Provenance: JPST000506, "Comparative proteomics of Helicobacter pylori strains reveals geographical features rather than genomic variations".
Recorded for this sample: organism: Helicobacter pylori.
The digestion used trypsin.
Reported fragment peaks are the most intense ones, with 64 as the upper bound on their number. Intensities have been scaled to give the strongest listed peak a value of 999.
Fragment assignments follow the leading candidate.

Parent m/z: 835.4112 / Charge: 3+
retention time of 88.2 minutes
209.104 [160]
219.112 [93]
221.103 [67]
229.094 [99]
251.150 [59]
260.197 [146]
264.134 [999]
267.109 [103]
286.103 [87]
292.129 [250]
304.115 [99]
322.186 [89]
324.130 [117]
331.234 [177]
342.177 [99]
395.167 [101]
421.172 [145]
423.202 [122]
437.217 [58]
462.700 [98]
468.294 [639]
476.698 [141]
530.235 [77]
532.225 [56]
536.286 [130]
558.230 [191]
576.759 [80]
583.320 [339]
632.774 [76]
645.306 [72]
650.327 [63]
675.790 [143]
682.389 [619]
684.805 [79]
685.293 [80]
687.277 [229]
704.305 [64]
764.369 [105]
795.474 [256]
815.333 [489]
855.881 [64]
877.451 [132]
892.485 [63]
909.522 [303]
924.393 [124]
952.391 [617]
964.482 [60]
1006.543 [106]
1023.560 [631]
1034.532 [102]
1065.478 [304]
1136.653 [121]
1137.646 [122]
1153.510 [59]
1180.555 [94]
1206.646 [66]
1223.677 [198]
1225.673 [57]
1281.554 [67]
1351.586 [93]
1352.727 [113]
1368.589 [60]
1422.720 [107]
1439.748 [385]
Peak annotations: 260.197 -> y2 +IK; 331.234 -> y3 +A; 468.294 -> y4 +H; 583.320 -> y5 +D; 682.389 -> y6 +V; 795.474 -> y7 +I; 909.522 -> y8 +N; 1023.560 -> y9 +N; 1136.653 -> y10 +I; 1223.677 -> y11 +S; 1352.727 -> y12 +E; 1439.748 -> y13 +S; 292.129 -> b2 +[Carbamidomethyl]-AY; 421.172 -> b3 +E; 558.230 -> b4 +H; 687.277 -> b5 +E; 815.333 -> b6 +Q; 952.391 -> b7 +H; 476.698 -> b7++; 1065.478 -> b8 +I; 576.759 -> b9++ +S; 1281.554 -> b10 +E; 1368.589 -> b11 +S; 892.485 -> y8-NH3; 1206.646 -> y11-NH3; 1422.720 -> y13-NH3; 675.790 -> b11-H2O++; 264.134 -> a2; 530.235 -> a4; 924.393 -> a7; 209.104 -> internal HA; 229.094 -> internal NN; 251.150 -> internal HI; 267.109 -> internal EH; 286.103 -> internal SES-H2O; 304.115 -> internal SES; 322.186 -> internal HAI; 324.130 -> internal DHA; 342.177 -> internal INN; 395.167 -> internal HEQ; 423.202 -> internal VDHA; 437.217 -> internal DHAI; 532.225 -> internal HEQH; 1137.646 -> y10 M+1
ID: [Carbamidomethyl]-AYEHEQHISESINNIVDHAIK (prob. 75%)